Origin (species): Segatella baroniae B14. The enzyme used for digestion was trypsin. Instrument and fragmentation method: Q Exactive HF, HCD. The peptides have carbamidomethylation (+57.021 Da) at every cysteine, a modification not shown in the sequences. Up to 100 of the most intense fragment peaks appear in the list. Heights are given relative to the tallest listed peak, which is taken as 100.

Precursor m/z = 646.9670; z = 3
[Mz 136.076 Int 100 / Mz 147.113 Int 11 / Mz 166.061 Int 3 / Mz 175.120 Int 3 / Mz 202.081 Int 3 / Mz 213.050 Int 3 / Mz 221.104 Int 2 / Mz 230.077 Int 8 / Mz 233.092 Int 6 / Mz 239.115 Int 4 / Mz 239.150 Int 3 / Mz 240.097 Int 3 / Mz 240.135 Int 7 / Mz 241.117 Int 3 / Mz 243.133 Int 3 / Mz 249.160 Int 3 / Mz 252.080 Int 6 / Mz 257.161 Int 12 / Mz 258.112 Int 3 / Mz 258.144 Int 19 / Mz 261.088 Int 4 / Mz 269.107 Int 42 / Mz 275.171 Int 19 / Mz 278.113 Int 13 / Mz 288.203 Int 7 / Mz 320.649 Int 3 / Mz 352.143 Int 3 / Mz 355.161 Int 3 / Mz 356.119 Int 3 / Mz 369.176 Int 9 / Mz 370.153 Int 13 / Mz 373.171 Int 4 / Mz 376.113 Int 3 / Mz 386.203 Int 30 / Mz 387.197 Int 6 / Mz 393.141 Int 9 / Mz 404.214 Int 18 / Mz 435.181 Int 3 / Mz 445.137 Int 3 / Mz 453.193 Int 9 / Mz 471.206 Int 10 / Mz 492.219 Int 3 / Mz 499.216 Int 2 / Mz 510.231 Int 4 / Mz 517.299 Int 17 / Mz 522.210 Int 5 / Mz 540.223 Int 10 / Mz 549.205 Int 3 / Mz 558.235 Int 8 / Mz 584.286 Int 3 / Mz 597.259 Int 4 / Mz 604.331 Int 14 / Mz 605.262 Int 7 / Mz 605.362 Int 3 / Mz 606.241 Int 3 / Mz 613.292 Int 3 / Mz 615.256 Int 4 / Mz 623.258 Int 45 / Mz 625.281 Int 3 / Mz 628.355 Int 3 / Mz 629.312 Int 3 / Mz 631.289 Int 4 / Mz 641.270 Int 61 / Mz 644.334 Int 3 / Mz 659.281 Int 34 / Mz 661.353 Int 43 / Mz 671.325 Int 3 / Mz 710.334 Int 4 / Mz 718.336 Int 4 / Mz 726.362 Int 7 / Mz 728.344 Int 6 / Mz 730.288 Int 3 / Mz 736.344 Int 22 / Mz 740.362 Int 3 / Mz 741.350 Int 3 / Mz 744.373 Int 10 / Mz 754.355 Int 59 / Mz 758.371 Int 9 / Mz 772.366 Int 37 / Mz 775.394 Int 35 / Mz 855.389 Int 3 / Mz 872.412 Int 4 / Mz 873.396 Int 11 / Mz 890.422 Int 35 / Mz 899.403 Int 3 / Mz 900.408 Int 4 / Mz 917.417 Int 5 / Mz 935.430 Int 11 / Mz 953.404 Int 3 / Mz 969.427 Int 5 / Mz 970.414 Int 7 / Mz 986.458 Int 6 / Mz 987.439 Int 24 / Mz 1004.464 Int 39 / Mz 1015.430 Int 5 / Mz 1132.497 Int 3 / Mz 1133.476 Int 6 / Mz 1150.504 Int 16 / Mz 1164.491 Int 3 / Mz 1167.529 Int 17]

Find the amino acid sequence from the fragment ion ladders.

Precursor: m/z 646.9670; charge: 3+; neutral mass: 1937.879 Da.

y ions in order from the C-terminus, measured from water plus a proton (19.018):
y1 147.113: +128.095 = K
y2 275.171: +128.058 = Q
y3 404.214: +129.043 = E
y4 517.299: +113.085 = L/I
y5 604.331: +87.032 = S
y6 661.353: +57.022 = G
y7 775.394: +114.041 = N
y8 890.422: +115.028 = D
y9 1004.464: +114.042 = N
y10 1167.529: +163.065 = Y
Gap between the last y ion and the whole peptide (MH+): 771.36 = an unresolved gap

The b ladder begins at 1.007 (a proton) and is read from the N-terminus:
b2 269.107: +268.100 = a gap (could be H + M, in either order)
b3 370.153: +101.046 = T
b4 471.206: +101.053 = T
b5 558.235: +87.029 = S
b6 659.281: +101.046 = T
b7 772.366: +113.085 = L/I
b8 935.430: +163.064 = Y
b10 1164.491: +229.061 = a gap (could be D + N, in either order)

These singly charged ions give only part of the sequence: (268.100 Da)TTSTLYNDNGSLEQK. Read L as L or I.

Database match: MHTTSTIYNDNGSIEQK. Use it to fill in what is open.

The gap of 268.100 is MH, calculated 268.099.
Its calculated mass is 1937.879 Da, and the precursor gives 1937.879.

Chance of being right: 99%
Annotated peaks: 147.11 -> y1+; 275.17 -> y2+; 404.21 -> y3+; 517.30 -> y4+; 604.33 -> y5+; 661.35 -> y6+; 775.39 -> y7+; 890.42 -> y8+; 1004.46 -> y9+; 1167.53 -> y10+; 269.11 -> b2+; 370.15 -> b3+; 471.21 -> b4+; 558.24 -> b5+; 659.28 -> b6+; 772.37 -> b7+; 935.43 -> b8+; 1164.49 -> b10+; 257.16 -> y2-H2O+; 258.14 -> y2-NH3+; 386.20 -> y3-H2O+; 758.37 -> y7-NH3+; 872.41 -> y8-H2O+; 873.40 -> y8-NH3+; 986.46 -> y9-H2O+; 987.44 -> y9-NH3+; 1150.50 -> y10-NH3+; 352.14 -> b3-H2O+; 453.19 -> b4-H2O+; 540.22 -> b5-H2O+; 641.27 -> b6-H2O+; 754.36 -> b7-H2O+; 917.42 -> b8-H2O+; 631.29 -> a6+; 744.37 -> a7+; 202.08 -> int ND-CO; 221.10 -> int HT-H2O; 230.08 -> int ND; 239.12 -> int HT; 243.13 -> int IE; 278.11 -> int YN; 393.14 -> int YND; 136.08 -> imm(Y)